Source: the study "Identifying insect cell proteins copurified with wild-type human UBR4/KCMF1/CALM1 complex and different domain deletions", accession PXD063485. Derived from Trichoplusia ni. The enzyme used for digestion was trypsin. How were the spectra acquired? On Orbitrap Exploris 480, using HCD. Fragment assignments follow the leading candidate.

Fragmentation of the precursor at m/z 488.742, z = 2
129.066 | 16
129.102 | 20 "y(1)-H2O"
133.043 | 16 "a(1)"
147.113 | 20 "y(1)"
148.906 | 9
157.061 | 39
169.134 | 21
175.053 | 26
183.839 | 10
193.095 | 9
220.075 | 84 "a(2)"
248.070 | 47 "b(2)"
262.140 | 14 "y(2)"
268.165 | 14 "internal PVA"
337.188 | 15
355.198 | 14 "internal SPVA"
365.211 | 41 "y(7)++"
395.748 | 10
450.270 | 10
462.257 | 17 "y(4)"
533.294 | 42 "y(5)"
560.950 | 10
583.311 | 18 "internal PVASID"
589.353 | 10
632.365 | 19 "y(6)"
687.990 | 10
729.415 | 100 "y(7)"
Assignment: C(cam)SPVASIDK
ID confidence: 99%
Backbone bonds with an ion: 6 of 8
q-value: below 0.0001
From protein: Uncharacterized protein LOC113503913 isoform X1 (LOC113503913, A0A7E5WM65)
Protein positions: 664-672
Residues the ladder does not order: C1-S2, S6-I7